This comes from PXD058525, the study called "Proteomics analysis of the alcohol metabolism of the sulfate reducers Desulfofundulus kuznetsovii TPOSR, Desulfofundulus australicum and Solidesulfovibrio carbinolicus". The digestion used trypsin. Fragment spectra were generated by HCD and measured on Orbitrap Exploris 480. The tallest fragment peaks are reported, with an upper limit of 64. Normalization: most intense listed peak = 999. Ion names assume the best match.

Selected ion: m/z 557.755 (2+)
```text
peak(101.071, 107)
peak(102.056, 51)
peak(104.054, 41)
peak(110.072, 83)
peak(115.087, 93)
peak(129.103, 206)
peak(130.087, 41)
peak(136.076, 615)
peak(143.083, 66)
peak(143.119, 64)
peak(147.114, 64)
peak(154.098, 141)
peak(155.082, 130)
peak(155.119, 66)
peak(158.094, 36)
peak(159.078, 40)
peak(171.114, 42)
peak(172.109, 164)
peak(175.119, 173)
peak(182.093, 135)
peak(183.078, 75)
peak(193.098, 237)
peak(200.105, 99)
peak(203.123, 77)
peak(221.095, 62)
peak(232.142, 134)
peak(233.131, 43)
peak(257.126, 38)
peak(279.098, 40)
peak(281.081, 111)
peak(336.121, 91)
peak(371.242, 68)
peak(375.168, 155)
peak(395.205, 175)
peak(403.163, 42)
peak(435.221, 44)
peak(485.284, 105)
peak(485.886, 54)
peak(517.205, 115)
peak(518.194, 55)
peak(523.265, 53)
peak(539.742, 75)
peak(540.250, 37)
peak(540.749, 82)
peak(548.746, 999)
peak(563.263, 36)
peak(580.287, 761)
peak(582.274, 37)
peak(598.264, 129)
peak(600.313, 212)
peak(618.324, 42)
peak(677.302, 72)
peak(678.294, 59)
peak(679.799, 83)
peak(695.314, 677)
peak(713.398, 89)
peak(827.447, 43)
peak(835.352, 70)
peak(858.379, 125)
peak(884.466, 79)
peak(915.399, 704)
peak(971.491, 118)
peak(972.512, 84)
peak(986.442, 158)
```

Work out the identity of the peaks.
y1 +R = 175.12, y2 +G = 232.14, y3 +Y = 395.21, y4 +Q = 523.27, y5 +G = 580.29, y6 +D = 695.31, y7 +Y = 858.38, y8 +G = 915.40, y9 +A = 986.44, b2 +QA = 200.11, b3 +G = 257.13, y1-NH3 = 158.09, y5-NH3 = 563.26, y6-H2O = 677.30, y6-NH3 = 678.29, b2-H2O = 182.09, b2-NH3 = 183.08, b4-NH3 = 403.16, b5-H2O = 517.21, b5-NH3 = 518.19, a1 = 101.07, a2 = 172.11, precursor-H2O++ = 548.75, int(GY-CO) = 193.10, int(GY) = 221.10, int(YD) = 279.10, int(GYD) = 336.12, imm. Y = 136.08

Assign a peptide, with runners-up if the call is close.
QAGYDGQYGR
Posterior probability: 99%
Looks chimeric with: AASGNIDNPVR/2 at m/z 557.29, with b2 = 143.08, y3 = 371.24, y4 = 485.28, y5 = 600.31, y6 = 713.40, y7 = 827.45, y8 = 884.47, y9 = 971.49